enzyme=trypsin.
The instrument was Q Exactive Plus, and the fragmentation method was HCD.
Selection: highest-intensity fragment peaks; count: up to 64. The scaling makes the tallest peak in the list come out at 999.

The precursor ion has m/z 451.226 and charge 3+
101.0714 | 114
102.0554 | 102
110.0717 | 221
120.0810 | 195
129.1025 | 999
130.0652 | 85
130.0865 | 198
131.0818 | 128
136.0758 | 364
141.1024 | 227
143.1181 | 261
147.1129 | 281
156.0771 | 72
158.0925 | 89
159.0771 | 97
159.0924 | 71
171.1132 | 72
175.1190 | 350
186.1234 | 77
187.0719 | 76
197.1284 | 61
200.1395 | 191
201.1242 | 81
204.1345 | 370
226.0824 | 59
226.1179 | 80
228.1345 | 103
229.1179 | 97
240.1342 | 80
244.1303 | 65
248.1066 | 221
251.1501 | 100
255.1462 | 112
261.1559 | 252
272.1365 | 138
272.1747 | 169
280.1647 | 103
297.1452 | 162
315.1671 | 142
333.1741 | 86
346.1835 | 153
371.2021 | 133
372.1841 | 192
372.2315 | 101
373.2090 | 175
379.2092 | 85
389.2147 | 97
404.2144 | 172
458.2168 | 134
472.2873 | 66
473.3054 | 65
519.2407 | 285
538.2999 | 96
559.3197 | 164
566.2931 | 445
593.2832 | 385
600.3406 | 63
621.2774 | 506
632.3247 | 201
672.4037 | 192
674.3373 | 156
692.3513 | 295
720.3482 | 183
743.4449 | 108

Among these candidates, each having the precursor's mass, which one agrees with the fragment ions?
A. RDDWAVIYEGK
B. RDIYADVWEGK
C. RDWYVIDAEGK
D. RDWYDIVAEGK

C.

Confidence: almost certain
Explained peaks:
y1: 147.11
y2: 204.13
y3: 333.17
y4: 404.21
y5: 519.24
y6: 632.32
b2: 272.14
b3: 458.22
b4: 621.28
b5: 720.35
y1-H2O: 129.10
y1-NH3: 130.09
y2-H2O: 186.12
y3-H2O: 315.17
a4: 593.28
a5: 692.35
imm. E: 102.06
imm. Y: 136.08
imm. W: 159.09